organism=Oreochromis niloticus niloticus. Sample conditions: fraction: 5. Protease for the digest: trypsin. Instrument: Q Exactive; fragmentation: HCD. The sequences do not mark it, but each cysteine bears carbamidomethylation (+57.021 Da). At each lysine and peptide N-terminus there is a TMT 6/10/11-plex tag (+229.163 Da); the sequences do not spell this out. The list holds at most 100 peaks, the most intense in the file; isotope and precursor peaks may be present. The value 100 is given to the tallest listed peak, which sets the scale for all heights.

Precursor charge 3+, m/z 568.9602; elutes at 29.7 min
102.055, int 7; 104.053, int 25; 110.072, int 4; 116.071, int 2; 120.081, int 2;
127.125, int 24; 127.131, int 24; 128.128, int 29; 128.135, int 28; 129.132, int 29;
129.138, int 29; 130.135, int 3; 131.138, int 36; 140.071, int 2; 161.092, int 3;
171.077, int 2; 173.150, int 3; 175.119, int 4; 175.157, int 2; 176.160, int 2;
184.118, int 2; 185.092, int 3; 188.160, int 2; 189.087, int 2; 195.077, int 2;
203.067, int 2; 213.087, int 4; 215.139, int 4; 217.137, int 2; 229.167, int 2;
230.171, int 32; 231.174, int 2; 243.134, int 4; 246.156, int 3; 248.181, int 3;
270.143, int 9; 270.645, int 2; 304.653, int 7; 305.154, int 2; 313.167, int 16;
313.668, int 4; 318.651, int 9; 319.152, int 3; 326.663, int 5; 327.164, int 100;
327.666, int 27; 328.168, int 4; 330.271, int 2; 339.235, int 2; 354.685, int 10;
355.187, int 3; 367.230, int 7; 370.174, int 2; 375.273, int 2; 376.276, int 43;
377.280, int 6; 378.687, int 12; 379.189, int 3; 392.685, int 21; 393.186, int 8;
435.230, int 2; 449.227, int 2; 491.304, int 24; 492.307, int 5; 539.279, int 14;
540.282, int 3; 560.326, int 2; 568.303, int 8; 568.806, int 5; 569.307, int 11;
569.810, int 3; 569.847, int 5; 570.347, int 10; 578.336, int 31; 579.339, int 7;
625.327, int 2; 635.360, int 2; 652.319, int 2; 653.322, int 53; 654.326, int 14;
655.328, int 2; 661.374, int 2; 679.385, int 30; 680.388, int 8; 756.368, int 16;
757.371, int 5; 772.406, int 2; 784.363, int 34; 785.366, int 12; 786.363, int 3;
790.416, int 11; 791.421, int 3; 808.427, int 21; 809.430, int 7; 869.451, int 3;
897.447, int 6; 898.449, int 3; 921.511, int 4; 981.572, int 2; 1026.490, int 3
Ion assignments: 327.164 b4++, 653.322 b4, 376.276 y1, 131.138 tag reporter, 784.363 b5, 230.171 cleaved tag, 578.336 y3, 679.385 y4, 128.128 tag reporter, 129.138 tag reporter, 129.132 tag reporter, 128.135 tag reporter, 327.666 b4++ isotope, 104.053 Imm-M, 127.131 tag reporter, 127.125 tag reporter, 491.304 y2, 808.427 y5, 392.685 b5++, 756.368 a5, 654.326 b4 isotope, 539.279 b3, 785.366 b5 isotope, 790.416 y5-H2O, 270.143 b3++, 318.651 b4-NH3++, 393.186 b5++ isotope, 680.388 y4 isotope, 102.055 Imm-E, 579.339 y3 isotope, 809.430 y5 isotope, 367.230 b1, 897.447 b6, 377.280 y1 isotope, 492.307 y2 isotope, 757.371 a5 isotope, 110.072 Imm-H, 243.134 internal-LE, 328.168 b4++ 2nd isotope, 921.511 y6, 215.139 internal-LE-CO, 161.092 internal-TS-CO, 786.363 b5 2nd isotope, 130.135 tag reporter, 869.451 a6, 791.421 y5-H2O isotope, 1026.490 b7, 540.282 b3 isotope, 898.449 b6 isotope, 246.156 y2++, 319.152 b4-NH3++ isotope, 171.077 internal-TS-H2O, 189.087 internal-TS, 661.374 y4-H2O, 231.174 cleaved tag isotope, 184.118 b1++, 625.327 a4, 560.326 y3-H2O, 270.645 b3++ isotope, 655.328 b4 2nd isotope, 449.227 b6++, 339.235 a1, 203.067 internal-SD
Matches:
  HGDNMLETSDK (confidence 0.99)
Modifications: only the fixed ones
Calculated mass: 1703.8554 Da
Precursor error: +2.0 ppm
Matched intensity: 85%
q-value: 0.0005
Measured neutral mass: 1703.859 Da
Residues the ladder does not order: G2-D3